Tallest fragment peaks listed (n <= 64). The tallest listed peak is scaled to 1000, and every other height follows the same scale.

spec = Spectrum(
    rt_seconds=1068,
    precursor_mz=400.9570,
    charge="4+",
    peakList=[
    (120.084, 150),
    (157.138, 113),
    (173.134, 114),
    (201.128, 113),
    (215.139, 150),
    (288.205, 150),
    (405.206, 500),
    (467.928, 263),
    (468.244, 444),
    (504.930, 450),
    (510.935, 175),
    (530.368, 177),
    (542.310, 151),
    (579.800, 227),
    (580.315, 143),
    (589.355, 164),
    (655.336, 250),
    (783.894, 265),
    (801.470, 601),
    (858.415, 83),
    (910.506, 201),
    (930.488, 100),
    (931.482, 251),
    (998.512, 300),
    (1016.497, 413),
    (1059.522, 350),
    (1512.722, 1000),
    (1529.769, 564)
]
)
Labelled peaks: y3+ +TER at 405.206, y5+ +IH at 655.336, y7+ +FQ at 930.488, y9++ +VE at 579.800, y12+ +QDK at 1529.769, b5+ at 542.310, b9+ at 1059.522, y12-NH3+ at 1512.722, imm(F) at 120.084
Ranking:
1. AQDKVEFQIHTER (confidence 99%)
Theoretical neutral mass: 1599.8005 Da
Precursor mass error: -1.0 ppm
Explained intensity: 42%
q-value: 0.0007
Observed mass: 1599.799 Da

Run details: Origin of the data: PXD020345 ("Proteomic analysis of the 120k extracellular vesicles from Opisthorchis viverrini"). The material is from Opisthorchis viverrini. Experimental condition: material: 120k extracellular vesicles from adult worm excretory/secretory products; medium: RPMI 1640 with 1% glucose; extract: intravesicular cargo proteins (sonication release); fraction: gel slice 2. The digest was prepared with trypsin. Instrument = TripleTOF 6600.